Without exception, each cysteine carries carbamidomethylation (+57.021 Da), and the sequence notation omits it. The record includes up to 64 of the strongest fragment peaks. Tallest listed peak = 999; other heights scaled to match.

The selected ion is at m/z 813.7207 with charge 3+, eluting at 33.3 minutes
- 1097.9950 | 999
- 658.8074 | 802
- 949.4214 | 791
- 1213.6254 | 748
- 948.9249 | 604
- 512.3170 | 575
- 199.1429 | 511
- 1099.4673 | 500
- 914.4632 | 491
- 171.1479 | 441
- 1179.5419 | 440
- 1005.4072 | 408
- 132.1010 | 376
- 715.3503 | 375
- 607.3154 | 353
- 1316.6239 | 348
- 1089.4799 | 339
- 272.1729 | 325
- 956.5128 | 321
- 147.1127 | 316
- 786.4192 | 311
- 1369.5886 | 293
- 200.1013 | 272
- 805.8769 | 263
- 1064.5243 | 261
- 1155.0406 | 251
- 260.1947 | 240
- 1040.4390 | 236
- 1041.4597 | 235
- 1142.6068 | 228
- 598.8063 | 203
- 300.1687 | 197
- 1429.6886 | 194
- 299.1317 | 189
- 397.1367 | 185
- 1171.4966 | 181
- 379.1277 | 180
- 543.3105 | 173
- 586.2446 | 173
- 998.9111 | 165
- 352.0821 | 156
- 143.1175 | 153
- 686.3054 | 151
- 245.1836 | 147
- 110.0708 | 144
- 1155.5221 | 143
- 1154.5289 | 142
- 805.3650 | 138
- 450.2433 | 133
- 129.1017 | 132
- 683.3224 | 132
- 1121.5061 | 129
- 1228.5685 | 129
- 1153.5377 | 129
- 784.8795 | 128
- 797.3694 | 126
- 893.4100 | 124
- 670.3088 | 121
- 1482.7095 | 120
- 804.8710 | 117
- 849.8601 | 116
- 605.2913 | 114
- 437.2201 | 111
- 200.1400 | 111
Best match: VVVCQEHSCKPGQVCQPSGGIL
Estimated confidence: fairly confident, 90%
Modified residues: only the fixed ones | Elemental formula: C101H167N31O33S3 | Calculated monoisotopic mass: 2438.1505 Da | Intensity explained: 35% | Cleavages seen: 7 of 21 | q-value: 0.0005 | Protein match: IgGFc-binding protein (FCGBP, Q9Y6R7) | Precursor neutral mass: 2438.140 Da | Specificity: one end was not made by the enzyme | Order not shown by the fragments: V3-E6, H7-C9, K10-V14, C15-Q16, P17-G20
Labelled peaks:
1097.9950  b20²⁺
949.4214  b16²⁺ isotope
948.9249  b16²⁺
199.1429  b2
1099.4673  b9
171.1479  a2
132.1010  y1
715.3503  b6
1089.4799  b20-NH3²⁺
1155.0406  b21²⁺ isotope
299.1317  internal PSGG
543.3105  y6
245.1836  y2
110.0708  imm. H
1154.5289  b21²⁺
1482.7095  y14-H2O
804.8710  b14²⁺

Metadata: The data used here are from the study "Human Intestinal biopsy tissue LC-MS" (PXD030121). Organism of origin: Homo sapiens. Sample details: material: colon biopsy tissue; clinical group: severe ulcerative colitis; treatment: none (no infliximab history). Protease: trypsin. Instrument and fragmentation method: Orbitrap Exploris 480, HCD.